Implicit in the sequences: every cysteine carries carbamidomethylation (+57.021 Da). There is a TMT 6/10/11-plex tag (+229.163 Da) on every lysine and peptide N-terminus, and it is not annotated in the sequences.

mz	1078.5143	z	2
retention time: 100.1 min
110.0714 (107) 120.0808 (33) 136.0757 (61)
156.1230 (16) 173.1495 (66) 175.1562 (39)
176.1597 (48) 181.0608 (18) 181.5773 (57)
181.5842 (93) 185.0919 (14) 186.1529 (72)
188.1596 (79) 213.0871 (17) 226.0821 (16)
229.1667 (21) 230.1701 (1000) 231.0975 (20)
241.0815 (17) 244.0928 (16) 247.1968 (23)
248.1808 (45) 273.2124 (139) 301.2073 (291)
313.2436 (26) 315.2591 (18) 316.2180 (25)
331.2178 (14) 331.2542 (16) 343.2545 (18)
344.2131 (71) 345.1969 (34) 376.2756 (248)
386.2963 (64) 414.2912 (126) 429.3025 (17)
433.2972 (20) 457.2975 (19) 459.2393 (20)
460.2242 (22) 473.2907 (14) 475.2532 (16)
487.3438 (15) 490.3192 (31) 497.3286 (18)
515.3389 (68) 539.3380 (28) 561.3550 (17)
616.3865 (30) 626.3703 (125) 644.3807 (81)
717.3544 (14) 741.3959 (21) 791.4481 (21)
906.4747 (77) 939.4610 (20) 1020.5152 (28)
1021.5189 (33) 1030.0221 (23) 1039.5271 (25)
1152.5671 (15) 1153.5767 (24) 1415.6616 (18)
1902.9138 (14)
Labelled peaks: 376.2756 is y1 +K, 539.3380 is y2 +Y, 626.3703 is y3 +S, 741.3959 is y4 +D, 301.2073 is b1 +A, 414.2912 is b2 +I, 515.3389 is b3 +T, 644.3807 is b4 +E, 791.4481 is b5 +F, 906.4747 is b6 +D, 1020.5152 is b7 +N, 939.4610 is y6-H3PO4, 1152.5671 is y8-H3PO4, 497.3286 is b3-H2O, 273.2124 is a1, 386.2963 is a2, 487.3438 is a3, 616.3865 is a4, 120.0808 is imm. F, 136.0757 is imm. Y, 230.1701 is tag ion, 1021.5189 is b7 iso1
Suggested sequence: AITEFDNVS[+79.9663]EDSYK, very high
PTMs: phosphorylation on S9 | Monoisotopic mass: 2155.0128 Da | Precursor mass error: +0.6 ppm | Cleavages seen: 11 of 13 | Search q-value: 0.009 | Protein match: 14-3-3 protein I (14-3-3I, C0H4V6) | Residues: 214-227 | Observed mass: 2155.014 Da | Cleavage: one end was not made by the enzyme

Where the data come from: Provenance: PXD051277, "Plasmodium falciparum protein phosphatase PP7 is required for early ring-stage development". Species: Plasmodium falciparum 3D7. Recorded for this sample: strain: 3D7 DiCre PP7-HA:loxP; material: schizonts (saponin-lysed parasite pellet); medium: RPMI 1640 with Albumax II in human erythrocytes; extract: SMOAC phosphopeptide enrichment, basic reversed-phase fractionation; tmt channels: vehicle (DMSO) vs rapamycin-induced PP7 disruption, 5 each; fraction: fraction 4. Digested with trypsin. Instrument used: Orbitrap Eclipse. Fragmentation used: HCD.